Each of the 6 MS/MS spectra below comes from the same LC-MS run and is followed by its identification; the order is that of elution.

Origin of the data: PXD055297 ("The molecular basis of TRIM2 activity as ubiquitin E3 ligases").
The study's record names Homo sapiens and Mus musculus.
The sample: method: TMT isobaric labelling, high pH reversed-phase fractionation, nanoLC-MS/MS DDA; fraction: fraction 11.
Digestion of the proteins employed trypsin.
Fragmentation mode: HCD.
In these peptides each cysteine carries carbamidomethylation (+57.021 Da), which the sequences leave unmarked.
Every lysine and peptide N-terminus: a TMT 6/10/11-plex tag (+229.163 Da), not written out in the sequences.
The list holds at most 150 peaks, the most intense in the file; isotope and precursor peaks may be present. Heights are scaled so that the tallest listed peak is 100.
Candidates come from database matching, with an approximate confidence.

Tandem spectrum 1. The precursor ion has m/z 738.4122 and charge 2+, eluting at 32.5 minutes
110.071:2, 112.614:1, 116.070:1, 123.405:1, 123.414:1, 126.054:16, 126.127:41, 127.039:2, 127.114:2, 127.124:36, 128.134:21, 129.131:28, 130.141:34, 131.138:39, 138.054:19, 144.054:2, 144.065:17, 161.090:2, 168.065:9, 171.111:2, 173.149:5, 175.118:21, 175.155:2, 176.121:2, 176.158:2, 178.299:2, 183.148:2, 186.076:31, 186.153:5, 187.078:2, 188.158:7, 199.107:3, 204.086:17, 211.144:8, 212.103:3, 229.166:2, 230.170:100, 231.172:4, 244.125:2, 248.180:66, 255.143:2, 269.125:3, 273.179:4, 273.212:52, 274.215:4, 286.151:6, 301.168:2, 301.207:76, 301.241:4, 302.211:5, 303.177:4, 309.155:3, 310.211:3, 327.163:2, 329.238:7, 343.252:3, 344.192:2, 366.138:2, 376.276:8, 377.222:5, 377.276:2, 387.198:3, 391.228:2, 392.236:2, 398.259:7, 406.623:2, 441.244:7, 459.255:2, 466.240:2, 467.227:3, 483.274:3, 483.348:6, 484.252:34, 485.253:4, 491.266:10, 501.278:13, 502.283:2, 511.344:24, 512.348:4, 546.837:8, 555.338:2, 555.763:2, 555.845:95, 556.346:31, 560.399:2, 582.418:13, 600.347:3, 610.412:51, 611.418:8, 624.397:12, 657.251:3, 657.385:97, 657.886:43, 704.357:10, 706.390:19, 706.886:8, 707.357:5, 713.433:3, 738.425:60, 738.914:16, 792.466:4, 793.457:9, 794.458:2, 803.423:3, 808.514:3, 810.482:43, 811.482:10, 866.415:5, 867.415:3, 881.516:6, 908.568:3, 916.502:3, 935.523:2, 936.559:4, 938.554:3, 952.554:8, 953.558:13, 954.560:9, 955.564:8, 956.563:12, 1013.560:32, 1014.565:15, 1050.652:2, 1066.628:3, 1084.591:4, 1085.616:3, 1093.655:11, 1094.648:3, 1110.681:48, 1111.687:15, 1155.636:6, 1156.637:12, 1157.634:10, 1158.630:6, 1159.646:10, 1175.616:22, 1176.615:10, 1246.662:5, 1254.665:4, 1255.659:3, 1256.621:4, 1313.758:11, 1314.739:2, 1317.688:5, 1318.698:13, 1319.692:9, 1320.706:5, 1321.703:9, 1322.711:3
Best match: APLVPT[+365.1322]QR (prob. 90%)
Precursor error: +1.1 ppm; Share of listed intensity explained: 65%
What each peak is: tag reporter at 126.127, tag reporter at 127.124, tag reporter at 128.134, tag reporter at 129.131, tag reporter at 130.141, tag reporter at 131.138, HexNAc fragment at 138.054, HexNAc fragment at 144.065, HexNAc-2H2O at 168.065, internal PT-CO at 171.111, y1 at 175.118, y1 iso1 at 176.121, internal PL-CO at 183.148, HexNAc-H2O at 186.076, HexNAc-H2O iso1 at 187.078, internal PT at 199.107, HexNAc at 204.086, internal PL at 211.144, cleaved tag at 230.170, cleaved tag iso1 at 231.172, a1 at 273.212, a1 iso1 at 274.215, y2-NH3 at 286.151, b1 at 301.207, b1 iso1 at 302.211, y2 at 303.177, internal PTQ-H2O at 309.155, internal PLV at 310.211, internal PTQ at 327.163, HexHexNAc at 366.138, y3-NH3 at 387.198, b2 at 398.259, a3 at 483.348, y4-NH3 at 484.252, y4-NH3 iso1 at 485.253, y4 at 501.278, y4 iso1 at 502.283, b3 at 511.344, b3 iso1 at 512.348, Y0²⁺ at 555.845, Y0²⁺ iso1 at 556.346, a4 at 582.418, y5 at 600.347, b4 at 610.412, b4 iso1 at 611.418, Y1²⁺ at 657.385, Y1²⁺ iso1 at 657.886, y6 at 713.433, y7-H2O at 792.466, y7-NH3 at 793.457, y7-NH3 iso1 at 794.458, b6 at 808.514, y7 at 810.482, y7 iso1 at 811.482, Y0 at 1110.681, Y0 iso1 at 1111.687, Y1 at 1313.758

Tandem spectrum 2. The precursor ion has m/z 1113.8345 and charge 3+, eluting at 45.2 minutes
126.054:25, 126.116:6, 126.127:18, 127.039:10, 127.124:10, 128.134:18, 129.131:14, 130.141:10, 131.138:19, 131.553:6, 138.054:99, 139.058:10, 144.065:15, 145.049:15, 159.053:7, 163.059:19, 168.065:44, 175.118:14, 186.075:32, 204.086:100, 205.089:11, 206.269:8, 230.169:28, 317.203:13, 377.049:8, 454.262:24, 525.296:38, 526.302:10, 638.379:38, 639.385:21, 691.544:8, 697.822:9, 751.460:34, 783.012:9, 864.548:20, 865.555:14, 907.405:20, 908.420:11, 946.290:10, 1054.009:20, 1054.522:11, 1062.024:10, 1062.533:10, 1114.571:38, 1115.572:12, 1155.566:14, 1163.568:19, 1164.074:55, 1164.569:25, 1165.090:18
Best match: SHALLLYNYDN[+1216.4229]QTGER (prob. 90%)
Precursor error: -1.7 ppm; Share of listed intensity explained: 66%; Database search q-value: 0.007
What each peak is: tag reporter at 126.116, tag reporter at 126.127, tag reporter at 127.124, tag reporter at 128.134, tag reporter at 129.131, tag reporter at 130.141, tag reporter at 131.138, HexNAc fragment at 138.054, HexNAc fragment iso1 at 139.058, HexNAc fragment at 144.065, HexNAc-2H2O at 168.065, y1 at 175.118, HexNAc-H2O at 186.075, HexNAc at 204.086, HexNAc iso1 at 205.089, cleaved tag at 230.169, b1 at 317.203, b2 at 454.262, b3 at 525.296, b3 iso1 at 526.302, b4 at 638.379, b4 iso1 at 639.385, b5 at 751.460, b6 at 864.548, b6 iso1 at 865.555, Y0²⁺ at 1062.024, Y0²⁺ iso1 at 1062.533, Y1²⁺ at 1163.568

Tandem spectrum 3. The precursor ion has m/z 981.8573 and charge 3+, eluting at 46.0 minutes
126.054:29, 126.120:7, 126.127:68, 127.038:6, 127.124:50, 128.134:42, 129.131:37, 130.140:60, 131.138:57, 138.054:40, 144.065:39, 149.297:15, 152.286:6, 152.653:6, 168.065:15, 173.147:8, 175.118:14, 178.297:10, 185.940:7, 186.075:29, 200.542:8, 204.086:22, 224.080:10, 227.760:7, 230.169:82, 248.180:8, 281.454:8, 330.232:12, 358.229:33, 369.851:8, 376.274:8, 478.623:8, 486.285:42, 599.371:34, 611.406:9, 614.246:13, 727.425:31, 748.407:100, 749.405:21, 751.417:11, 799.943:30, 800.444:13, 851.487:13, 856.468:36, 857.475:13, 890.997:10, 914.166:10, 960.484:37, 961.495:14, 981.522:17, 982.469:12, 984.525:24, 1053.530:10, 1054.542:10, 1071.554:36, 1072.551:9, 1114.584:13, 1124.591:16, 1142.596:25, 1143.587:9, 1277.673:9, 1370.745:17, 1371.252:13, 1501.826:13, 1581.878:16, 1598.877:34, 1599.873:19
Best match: QQLQEQSAPPSKPDGQLQFR, carrying O-linked sugar of composition HexNAc1 (+203.079 Da) at an undetermined site (prob. 90%)
What each peak is: tag reporter at 126.120, tag reporter at 126.127, tag reporter at 127.124, tag reporter at 128.134, tag reporter at 129.131, tag reporter at 130.140, tag reporter at 131.138, HexNAc fragment at 138.054, HexNAc fragment at 144.065, HexNAc-2H2O at 168.065, y1 at 175.118, HexNAc-H2O at 186.075, HexNAc at 204.086, cleaved tag at 230.169, a1 at 330.232, b1 at 358.229, b2 at 486.285, b3 at 599.371, b4 at 727.425, y6 at 748.407, y6 iso1 at 749.405, y11²⁺ at 751.417, y12²⁺ at 799.943, y12²⁺ iso1 at 800.444, b5 at 856.468, b5 iso1 at 857.475, b12²⁺ at 890.997, Y0³⁺ at 914.166, y8 at 960.484, y8 iso1 at 961.495, b6 at 984.525, b7 at 1071.554, b7 iso1 at 1072.551, b8-H2O at 1124.591, b8 at 1142.596, Y0²⁺ at 1370.745, Y0²⁺ iso1 at 1371.252, y11 at 1501.826, y12 at 1598.877, y12 iso1 at 1599.873

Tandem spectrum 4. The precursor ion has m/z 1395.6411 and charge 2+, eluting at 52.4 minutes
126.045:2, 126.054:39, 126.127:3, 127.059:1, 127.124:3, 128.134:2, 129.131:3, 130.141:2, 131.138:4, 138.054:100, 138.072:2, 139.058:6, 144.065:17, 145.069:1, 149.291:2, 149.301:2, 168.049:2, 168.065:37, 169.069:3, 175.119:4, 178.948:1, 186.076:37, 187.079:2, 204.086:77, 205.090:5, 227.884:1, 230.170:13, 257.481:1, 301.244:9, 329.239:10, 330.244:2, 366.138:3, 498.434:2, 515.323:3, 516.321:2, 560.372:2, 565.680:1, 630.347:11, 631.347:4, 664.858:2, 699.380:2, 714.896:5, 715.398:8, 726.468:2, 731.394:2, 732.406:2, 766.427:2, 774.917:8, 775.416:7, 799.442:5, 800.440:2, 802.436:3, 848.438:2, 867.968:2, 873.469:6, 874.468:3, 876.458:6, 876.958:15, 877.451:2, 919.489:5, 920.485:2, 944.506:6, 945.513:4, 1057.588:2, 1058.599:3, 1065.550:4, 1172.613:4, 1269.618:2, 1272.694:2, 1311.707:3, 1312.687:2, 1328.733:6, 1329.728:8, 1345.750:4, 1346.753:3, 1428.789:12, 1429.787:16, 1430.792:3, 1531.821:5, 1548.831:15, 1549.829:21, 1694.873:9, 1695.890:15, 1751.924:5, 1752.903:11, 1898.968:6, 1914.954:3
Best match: VWDTAAALN[+1444.5339]R (prob. 90%)
Precursor error: -0.5 ppm; Share of listed intensity explained: 70%; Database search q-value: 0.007
What each peak is: tag reporter at 126.127, tag reporter at 127.124, tag reporter at 128.134, tag reporter at 129.131, tag reporter at 130.141, tag reporter at 131.138, HexNAc fragment at 138.054, HexNAc fragment iso1 at 139.058, HexNAc fragment at 144.065, HexNAc fragment iso1 at 145.069, HexNAc-2H2O at 168.065, HexNAc-2H2O iso1 at 169.069, y1 at 175.119, HexNAc-H2O at 186.076, HexNAc-H2O iso1 at 187.079, HexNAc at 204.086, HexNAc iso1 at 205.090, cleaved tag at 230.170, a1 at 301.244, b1 at 329.239, b1 iso1 at 330.244, HexHexNAc at 366.138, b2 at 515.323, b2 iso1 at 516.321, b3 at 630.347, b3 iso1 at 631.347, y7-NH3 at 699.380, b4 at 731.394, Y1²⁺ at 774.917, Y1²⁺ iso1 at 775.416, b5 at 802.436, b6 at 873.469, b6 iso1 at 874.468, Y2²⁺ at 876.458, b7 at 944.506, b7 iso1 at 945.513, b8 at 1057.588, Y0 at 1345.750, Y0 iso1 at 1346.753, Y1 at 1548.831, Y1 iso1 at 1549.829, Y1+Fuc at 1694.873, Y1+Fuc iso1 at 1695.890

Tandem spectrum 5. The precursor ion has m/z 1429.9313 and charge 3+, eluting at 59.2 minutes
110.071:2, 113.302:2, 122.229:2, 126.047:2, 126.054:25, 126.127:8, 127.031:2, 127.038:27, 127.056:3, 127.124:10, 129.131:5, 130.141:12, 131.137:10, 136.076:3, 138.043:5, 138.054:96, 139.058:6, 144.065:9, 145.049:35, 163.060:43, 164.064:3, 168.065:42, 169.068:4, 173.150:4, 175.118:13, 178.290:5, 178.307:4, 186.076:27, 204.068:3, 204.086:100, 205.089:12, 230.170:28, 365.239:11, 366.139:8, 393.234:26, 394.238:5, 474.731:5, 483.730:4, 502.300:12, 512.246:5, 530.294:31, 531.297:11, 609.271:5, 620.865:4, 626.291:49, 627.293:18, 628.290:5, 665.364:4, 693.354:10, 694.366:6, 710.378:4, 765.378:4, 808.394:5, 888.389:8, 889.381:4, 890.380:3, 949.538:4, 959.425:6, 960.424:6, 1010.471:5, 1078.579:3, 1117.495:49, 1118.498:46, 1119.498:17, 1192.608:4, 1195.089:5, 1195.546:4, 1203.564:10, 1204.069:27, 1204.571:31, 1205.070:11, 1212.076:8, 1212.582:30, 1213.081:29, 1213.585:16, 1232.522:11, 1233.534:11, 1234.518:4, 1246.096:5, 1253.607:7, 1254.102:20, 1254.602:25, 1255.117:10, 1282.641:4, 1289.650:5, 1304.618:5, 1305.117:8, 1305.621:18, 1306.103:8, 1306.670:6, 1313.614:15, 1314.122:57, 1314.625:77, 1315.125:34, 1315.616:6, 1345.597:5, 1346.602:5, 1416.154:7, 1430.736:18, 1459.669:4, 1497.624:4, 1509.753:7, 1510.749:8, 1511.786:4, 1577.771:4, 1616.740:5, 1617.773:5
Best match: YHYN[+1864.6342]GTLLDGTAFDNSYSR (prob. 90%)
Precursor error: -0.3 ppm; Share of listed intensity explained: 52%; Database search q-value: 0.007
What each peak is: H immonium at 110.071, tag reporter at 126.127, tag reporter at 127.124, tag reporter at 129.131, tag reporter at 130.141, tag reporter at 131.137, Y immonium at 136.076, HexNAc fragment at 138.054, HexNAc fragment iso1 at 139.058, HexNAc fragment at 144.065, HexNAc-2H2O at 168.065, HexNAc-2H2O iso1 at 169.068, y1 at 175.118, HexNAc-H2O at 186.076, HexNAc at 204.086, HexNAc iso1 at 205.089, cleaved tag at 230.170, a1 at 365.239, HexHexNAc at 366.139, b1 at 393.234, b1 iso1 at 394.238, b6-NH3²⁺ at 474.731, a2 at 502.300, y4 at 512.246, b2 at 530.294, b2 iso1 at 531.297, y5-NH3 at 609.271, y5 at 626.291, y5 iso1 at 627.293, a3 at 665.364, b3 at 693.354, Y0³⁺ at 808.394, y7 at 888.389, y8 at 959.425, y8 iso1 at 960.424, y10 at 1117.495, y10 iso1 at 1118.498, y10 iso2 at 1119.498, Y0²⁺ at 1212.076, y11 at 1232.522, y11 iso1 at 1233.534, b9-NH3 at 1289.650, b9 at 1306.670, Y1²⁺ at 1313.614, y12 at 1345.597, y12 iso1 at 1346.602, y15 at 1616.740

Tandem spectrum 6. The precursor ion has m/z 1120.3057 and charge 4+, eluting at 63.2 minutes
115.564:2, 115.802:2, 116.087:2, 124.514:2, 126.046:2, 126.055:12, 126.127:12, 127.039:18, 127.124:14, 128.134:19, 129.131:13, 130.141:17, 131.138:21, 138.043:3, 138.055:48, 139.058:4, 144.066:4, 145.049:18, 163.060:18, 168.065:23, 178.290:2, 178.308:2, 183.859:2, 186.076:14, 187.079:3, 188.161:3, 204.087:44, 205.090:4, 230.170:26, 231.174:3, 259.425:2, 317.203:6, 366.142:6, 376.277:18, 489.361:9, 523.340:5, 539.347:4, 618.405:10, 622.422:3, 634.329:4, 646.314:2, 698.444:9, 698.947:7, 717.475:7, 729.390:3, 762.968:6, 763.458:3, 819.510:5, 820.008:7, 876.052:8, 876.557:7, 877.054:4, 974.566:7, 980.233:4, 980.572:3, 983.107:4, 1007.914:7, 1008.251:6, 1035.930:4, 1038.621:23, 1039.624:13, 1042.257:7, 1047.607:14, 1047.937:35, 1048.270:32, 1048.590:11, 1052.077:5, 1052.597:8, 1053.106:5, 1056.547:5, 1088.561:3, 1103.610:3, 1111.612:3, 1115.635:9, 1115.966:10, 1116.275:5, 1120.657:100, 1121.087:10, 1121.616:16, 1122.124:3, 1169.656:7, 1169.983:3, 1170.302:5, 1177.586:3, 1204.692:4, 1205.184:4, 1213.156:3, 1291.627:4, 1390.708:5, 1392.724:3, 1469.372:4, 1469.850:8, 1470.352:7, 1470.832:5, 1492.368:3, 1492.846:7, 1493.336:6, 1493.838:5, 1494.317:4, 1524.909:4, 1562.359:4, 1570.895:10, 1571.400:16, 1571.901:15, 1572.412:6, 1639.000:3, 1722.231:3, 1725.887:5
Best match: SN[+1540.5285]VSVEENVILEKPSHVELK (prob. 90%)
Precursor error: -3.1 ppm; Share of listed intensity explained: 56%; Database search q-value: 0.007
What each peak is: tag reporter at 126.127, tag reporter at 127.124, tag reporter at 128.134, tag reporter at 129.131, tag reporter at 130.141, tag reporter at 131.138, HexNAc fragment at 138.055, HexNAc fragment iso1 at 139.058, HexNAc fragment at 144.066, HexNAc-2H2O at 168.065, HexNAc-H2O at 186.076, HexNAc-H2O iso1 at 187.079, HexNAc at 204.087, HexNAc iso1 at 205.090, cleaved tag at 230.170, cleaved tag iso1 at 231.174, b1 at 317.203, HexHexNAc at 366.142, y1 at 376.277, y2 at 489.361, y3 at 618.405, y8²⁺ at 698.444, y8²⁺ iso1 at 698.947, y4 at 717.475, y9²⁺ at 762.968, y10²⁺ at 819.510, y10²⁺ iso1 at 820.008, y11²⁺ at 876.052, y11²⁺ iso1 at 876.557, y11²⁺ iso2 at 877.054, y7 at 1038.621, y7 iso1 at 1039.624, Y1³⁺ at 1047.607, Y1³⁺ iso1 at 1047.937, Y1³⁺ iso2 at 1048.270, b8 at 1088.561, y17²⁺ at 1204.692, y17²⁺ iso1 at 1205.184, Y0²⁺ at 1469.372, y9 at 1524.909, Y1²⁺ at 1570.895, Y1²⁺ iso1 at 1571.400, Y1²⁺ iso2 at 1571.901, Y1²⁺ iso3 at 1572.412